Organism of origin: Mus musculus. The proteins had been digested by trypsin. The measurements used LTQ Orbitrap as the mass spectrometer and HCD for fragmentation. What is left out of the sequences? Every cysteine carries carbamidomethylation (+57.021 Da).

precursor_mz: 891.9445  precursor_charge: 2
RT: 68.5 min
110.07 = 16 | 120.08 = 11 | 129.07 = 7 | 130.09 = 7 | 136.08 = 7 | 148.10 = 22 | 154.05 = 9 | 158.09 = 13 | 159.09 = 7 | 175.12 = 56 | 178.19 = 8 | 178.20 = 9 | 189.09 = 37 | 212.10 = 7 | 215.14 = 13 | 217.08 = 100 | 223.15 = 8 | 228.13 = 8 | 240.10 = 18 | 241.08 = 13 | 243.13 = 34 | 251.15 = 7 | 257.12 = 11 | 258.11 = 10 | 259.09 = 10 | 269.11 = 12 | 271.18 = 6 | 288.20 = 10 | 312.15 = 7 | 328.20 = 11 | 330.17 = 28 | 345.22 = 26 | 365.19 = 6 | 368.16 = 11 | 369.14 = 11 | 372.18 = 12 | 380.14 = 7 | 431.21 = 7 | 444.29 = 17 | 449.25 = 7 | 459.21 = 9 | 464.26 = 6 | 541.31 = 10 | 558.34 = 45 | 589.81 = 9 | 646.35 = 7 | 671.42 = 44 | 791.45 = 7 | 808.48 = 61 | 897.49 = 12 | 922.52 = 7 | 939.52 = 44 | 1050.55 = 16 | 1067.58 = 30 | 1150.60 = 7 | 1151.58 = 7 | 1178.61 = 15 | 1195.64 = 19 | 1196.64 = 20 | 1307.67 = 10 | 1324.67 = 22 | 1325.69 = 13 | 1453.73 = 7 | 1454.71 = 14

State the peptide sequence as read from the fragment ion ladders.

In neutral form, the 2+ precursor at m/z 891.9445 has a mass of 1781.874 Da.

The y ladder begins at 19.018 (water plus a proton) and is read from the C-terminus:
y1 175.12: +156.10 = R
y2 288.20: +113.08 = L/I
y3 345.22: +57.02 = G
y4 444.29: +99.07 = V
y5 558.34: +114.05 = N
y6 671.42: +113.08 = L/I
y7 808.48: +137.06 = H
y8 939.52: +131.04 = M
y9 1067.58: +128.06 = Q
y10 1195.64: +128.06 = Q
y11 1324.67: +129.03 = E
Remaining mass between the last y ion and MH+: 458.21 = a gap that this step does not resolve

From a start of one proton (1.007), the b ions read from the N-terminal end:
b2 217.08: +216.07 = a gap, perhaps D + T, or E + S
b3 330.17: +113.09 = L/I
b4 459.21: +129.04 = E

What the steps support is (216.07 Da)LEEQQMHLNVGLR; they leave the rest open. Each L may be isoleucine.

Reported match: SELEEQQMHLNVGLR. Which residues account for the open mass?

SE weighs 216.075, for the gap of 216.07.
Total: 1781.873 Da calculated, 1781.874 Da from the precursor.

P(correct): 99%
Interpreted peaks: {"217.08": "b2", "808.48": "y7", "175.12": "y1", "558.34": "y5", "671.42": "y6", "939.52": "y8", "189.09": "a2", "243.13": "int(EL)", "1067.58": "y9", "330.17": "b3", "345.22": "y3", "1324.67": "y11", "1196.64": "y10 iso1", "1195.64": "y10", "240.10": "int(EQ-H2O)", "444.29": "y4", "110.07": "imm. H", "1050.55": "y9-NH3", "1178.61": "y10-NH3", "158.09": "y1-NH3", "241.08": "int(EE-H2O)", "215.14": "int(EL-CO)", "269.11": "int(MH)", "372.18": "int(ELE)", "257.12": "int(QQ)", "328.20": "y3-NH3", "541.31": "y5-NH3", "288.20": "y2", "258.11": "int(EQ)", "259.09": "int(EE)", "589.81": "y10-NH3(2+)", "459.21": "b4", "223.15": "int(HL-CO)", "228.13": "int(LN)", "251.15": "int(HL)", "431.21": "a4", "1453.73": "y12", "791.45": "y7-NH3", "312.15": "b3-H2O", "464.26": "int(HLNV)", "271.18": "y2-NH3"}